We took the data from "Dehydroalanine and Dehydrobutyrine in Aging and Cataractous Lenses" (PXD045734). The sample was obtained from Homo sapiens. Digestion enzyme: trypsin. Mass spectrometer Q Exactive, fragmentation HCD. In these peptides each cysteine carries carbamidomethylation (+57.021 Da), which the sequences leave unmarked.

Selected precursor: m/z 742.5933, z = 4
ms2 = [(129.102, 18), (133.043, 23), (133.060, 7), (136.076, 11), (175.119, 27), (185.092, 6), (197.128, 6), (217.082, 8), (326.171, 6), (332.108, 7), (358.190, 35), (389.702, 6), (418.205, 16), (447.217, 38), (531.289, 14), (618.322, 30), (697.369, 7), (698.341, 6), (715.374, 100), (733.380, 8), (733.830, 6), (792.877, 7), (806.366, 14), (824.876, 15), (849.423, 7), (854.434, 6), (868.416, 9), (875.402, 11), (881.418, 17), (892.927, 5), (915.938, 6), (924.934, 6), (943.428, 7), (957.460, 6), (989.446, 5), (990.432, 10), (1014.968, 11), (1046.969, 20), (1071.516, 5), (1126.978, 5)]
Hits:
1) LYEREDHKGLM[Oxidation]MELSEDCPSIQDR (confidence 0.55)
2) LYEREDHKGLMM[Oxidation]ELSEDCPSIQDR (confidence 0.45)
Taxon: Homo sapiens
Neutral mass: 2966.344 Da
Peak assignments (best match): 133.043 (immonium C(cam)), 136.076 (immonium Y), 175.119 (y1), 185.092 (internal-PS), 217.082 (internal-SE), 332.108 (internal-SED), 358.190 (y6 2+), 418.205 (y3), 531.289 (y4), 618.322 (y5), 697.369 (y6-H2O), 698.341 (y6-NH3), 715.374 (y6), 806.366 (b6), 824.876 (b13 2+), 875.402 (y7), 881.418 (b14 2+), 915.938 (b15-H2O 2+), 924.934 (b15 2+), 943.428 (b7), 989.446 (b16 2+), 990.432 (y8), 1046.969 (b17 2+), 1071.516 (b8), 1126.978 (b18 2+)